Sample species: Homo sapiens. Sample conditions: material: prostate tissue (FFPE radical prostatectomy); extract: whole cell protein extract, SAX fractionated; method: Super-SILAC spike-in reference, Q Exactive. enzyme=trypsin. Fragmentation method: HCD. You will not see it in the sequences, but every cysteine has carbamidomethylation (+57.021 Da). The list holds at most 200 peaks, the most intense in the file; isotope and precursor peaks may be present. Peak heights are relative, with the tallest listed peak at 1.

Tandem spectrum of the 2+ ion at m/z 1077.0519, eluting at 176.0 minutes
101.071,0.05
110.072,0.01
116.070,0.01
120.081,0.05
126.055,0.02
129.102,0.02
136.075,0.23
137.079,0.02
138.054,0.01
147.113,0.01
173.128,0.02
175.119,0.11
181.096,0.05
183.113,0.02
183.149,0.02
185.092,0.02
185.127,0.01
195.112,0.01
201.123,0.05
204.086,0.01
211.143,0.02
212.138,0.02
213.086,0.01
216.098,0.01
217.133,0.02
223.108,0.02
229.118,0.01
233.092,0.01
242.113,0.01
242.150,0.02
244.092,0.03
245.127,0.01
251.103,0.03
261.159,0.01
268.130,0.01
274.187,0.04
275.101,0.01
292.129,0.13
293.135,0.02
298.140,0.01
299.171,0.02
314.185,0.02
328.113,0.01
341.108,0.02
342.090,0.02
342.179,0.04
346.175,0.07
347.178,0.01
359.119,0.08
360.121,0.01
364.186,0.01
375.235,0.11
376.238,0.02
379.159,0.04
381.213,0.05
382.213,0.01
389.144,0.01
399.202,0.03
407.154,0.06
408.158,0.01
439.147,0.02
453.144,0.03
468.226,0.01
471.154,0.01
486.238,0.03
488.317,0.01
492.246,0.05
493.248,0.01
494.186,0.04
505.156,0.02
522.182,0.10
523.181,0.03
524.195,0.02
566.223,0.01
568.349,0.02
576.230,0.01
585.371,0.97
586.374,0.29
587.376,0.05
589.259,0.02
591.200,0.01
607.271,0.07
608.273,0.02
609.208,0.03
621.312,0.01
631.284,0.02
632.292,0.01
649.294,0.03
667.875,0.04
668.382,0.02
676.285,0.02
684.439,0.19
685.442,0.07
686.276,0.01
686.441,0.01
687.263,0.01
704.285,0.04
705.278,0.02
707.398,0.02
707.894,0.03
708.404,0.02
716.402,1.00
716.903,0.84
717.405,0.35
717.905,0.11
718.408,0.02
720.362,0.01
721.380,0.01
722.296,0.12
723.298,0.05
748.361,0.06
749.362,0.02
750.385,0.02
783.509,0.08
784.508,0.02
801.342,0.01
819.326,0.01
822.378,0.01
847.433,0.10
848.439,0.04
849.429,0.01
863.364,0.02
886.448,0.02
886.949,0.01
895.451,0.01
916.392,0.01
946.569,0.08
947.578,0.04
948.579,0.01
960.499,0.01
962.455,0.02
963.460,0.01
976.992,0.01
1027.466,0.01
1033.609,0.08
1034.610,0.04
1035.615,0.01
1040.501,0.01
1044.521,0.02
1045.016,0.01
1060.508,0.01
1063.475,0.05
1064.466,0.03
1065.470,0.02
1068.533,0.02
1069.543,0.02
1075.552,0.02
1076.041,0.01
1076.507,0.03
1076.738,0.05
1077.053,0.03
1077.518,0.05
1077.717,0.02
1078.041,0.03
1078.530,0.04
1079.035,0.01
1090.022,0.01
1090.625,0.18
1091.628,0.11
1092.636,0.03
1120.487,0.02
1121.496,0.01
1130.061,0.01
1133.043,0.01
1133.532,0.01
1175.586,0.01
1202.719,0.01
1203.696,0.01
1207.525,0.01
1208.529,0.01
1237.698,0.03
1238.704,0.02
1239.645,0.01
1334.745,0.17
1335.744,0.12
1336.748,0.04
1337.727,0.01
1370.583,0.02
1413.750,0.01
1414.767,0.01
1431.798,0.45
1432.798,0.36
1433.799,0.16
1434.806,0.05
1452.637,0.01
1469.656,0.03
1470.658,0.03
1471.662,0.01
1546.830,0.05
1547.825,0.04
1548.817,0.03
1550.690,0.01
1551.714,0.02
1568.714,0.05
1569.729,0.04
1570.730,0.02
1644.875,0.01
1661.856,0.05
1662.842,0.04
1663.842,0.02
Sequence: LSYQN[Deamidated]DPPFGSYVVPITVR
Confidence: high, 99%
Chemical formula: C100H149N23O30
Calculated mass: 2152.0841 Da
Bonds covered: 17 of 18
Protein match: Desmocollin-2 (DSC2, Q02487)
Precursor neutral mass: 2152.089 Da
Order taken from the database: L1-S2
Fragment annotation: 175.119 y1+, 274.187 y2+, 375.235 y3+, 488.317 y4+, 585.371 y5+, 684.439 y6+, 783.509 y7+, 946.569 y8+, 1033.609 y9+, 1090.625 y10+, 1237.698 y11+, 1334.745 y12+, 667.875 y12++, 1431.798 y13+, 716.402 y13++, 1546.830 y14+, 1661.856 y15+, 895.451 y16++, 976.992 y17++, 201.123 b2+, 364.186 b3+, 492.246 b4+, 607.271 b5+, 722.296 b6+, 1063.475 b9+, 1120.487 b10+, 1207.525 b11+, 1370.583 b12+, 1469.656 b13+, 1568.714 b14+, 568.349 y5-NH3+, 1414.767 y13-NH3+, 707.398 y13-H2O++, 707.894 y13-NH3++, 886.448 y16-H2O++, 183.113 b2-H2O+, 346.175 b3-H2O+, 589.259 b5-H2O+, 704.285 b6-H2O+, 705.278 b6-NH3+, 801.342 b7-H2O+, 1452.637 b13-NH3+, 173.128 a2+, 1068.533 p-NH3++, 1077.053 p++, 183.149 int PI-CO, 185.092 int DP-CO, 195.112 int PP, 211.143 int PI, 213.086 int DP, 216.098 int QN[Deamidated]-CO, 217.133 int PF-CO, 223.108 int SY-CO, 233.092 int SY-H2O, 244.092 int QN[Deamidated], 245.127 int PF, 251.103 int SY, 292.129 int YQ, 328.113 int N[Deamidated]DP, 342.179 int PPF, 359.119 int QN[Deamidated]D, 379.159 int SYQ, 399.202 int PPFG, 407.154 int YQN[Deamidated], 494.186 int SYQN[Deamidated], 522.182 int YQN[Deamidated]D, 649.294 int PPFGSY, 101.071 imm(Q), 120.081 imm(F), 136.075 imm(Y), 137.079 imm(Y) iso1, 293.135 int YQ iso1, 347.178 b3-H2O+ iso1, 360.121 int QN[Deamidated]D iso1, 376.238 y3+ iso1, 408.158 int YQN[Deamidated] iso1, 493.248 b4+ iso1, 523.181 int YQN[Deamidated]D iso1, 586.374 y5+ iso1, 587.376 y5+ iso2, 608.273 b5+ iso1, 668.382 y12++ iso1, 685.442 y6+ iso1, 686.441 y6+ iso2, 716.903 y13++ iso1, 717.405 y13++ iso2, 717.905 y13++ iso3, 723.298 b6+ iso1, 784.508 y7+ iso1, 886.949 y16-H2O++ iso1, 947.578 y8+ iso1, 948.579 y8+ iso2, 1034.610 y9+ iso1, 1035.615 y9+ iso2, 1091.628 y10+ iso1, 1092.636 y10+ iso2, 1121.496 b10+ iso1, 1208.529 b11+ iso1, 1238.704 y11+ iso1, 1335.744 y12+ iso1, 1336.748 y12+ iso2, 1432.798 y13+ iso1, 1433.799 y13+ iso2, 1434.806 y13+ iso3, 1470.658 b13+ iso1, 1471.662 b13+ iso2, 1547.825 y14+ iso1, 1548.817 y14+ iso2, 1569.729 b14+ iso1, 1570.730 b14+ iso2